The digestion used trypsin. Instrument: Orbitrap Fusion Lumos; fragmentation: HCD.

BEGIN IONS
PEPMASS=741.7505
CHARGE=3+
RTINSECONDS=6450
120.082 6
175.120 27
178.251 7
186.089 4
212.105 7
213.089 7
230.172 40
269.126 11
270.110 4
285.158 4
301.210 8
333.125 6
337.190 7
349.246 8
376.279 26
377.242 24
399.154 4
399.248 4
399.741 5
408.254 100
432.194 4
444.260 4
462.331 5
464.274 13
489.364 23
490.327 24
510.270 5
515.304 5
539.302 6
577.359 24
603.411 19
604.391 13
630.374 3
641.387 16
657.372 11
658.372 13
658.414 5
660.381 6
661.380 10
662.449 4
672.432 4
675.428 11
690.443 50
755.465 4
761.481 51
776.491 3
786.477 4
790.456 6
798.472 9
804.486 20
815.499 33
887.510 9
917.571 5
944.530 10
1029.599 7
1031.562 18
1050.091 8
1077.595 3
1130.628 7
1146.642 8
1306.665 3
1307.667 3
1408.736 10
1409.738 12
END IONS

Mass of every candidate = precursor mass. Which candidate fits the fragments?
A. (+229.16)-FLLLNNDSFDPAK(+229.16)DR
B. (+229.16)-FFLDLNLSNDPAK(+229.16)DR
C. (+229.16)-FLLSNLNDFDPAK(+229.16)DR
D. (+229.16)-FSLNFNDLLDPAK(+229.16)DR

(+229.16)-FLLSNLNDFDPAK(+229.16)DR, labeled C. Matched b and y ions by option: 10 for A, 5 for B, 14 for C and 7 for D.

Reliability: 0.99
Peak assignments:
imm. F	120.082
y1	175.120
int DP	213.089
tag ion	230.172
a1	349.246
b1	377.242
y5-H2O^2	399.248
y5-NH3^2	399.741
y5^2	408.254
a2	462.331
b2	490.327
y7^2	539.302
b3	603.411
int DPAK(+229.16)	641.387
a4	662.449
b4-H2O	672.432
b4	690.443
a5	776.491
b5-H2O	786.477
y5-NH3	798.472
b5	804.486
y5	815.499
b6	917.571
y7	1077.595
b8	1146.642
y9	1306.665
y9 13C	1307.667
b10	1408.736
b10 13C	1409.738